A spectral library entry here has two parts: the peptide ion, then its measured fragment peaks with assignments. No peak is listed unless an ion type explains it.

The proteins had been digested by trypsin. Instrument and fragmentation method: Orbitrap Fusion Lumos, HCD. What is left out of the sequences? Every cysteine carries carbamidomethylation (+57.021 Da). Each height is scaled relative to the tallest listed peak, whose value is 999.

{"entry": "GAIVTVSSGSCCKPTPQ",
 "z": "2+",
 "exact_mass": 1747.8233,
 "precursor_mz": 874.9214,
 "data": [[147.077, 171, "y1"], [242.150, 649, "b3"], [244.130, 999, "y2"], [313.224, 112, "a4"], [341.219, 163, "b4"], [424.256, 414, "b5-H2O"], [442.231, 161, "y4"], [442.267, 167, "b5"], [449.164, 147, "CCK internal"], [523.325, 126, "b6-H2O"], [570.326, 163, "y5"], [730.355, 89, "y6"], [1034.438, 194, "y9"], [1121.471, 228, "y10"], [1208.504, 531, "y11"], [1307.573, 153, "y12"]]}
How sure: 99%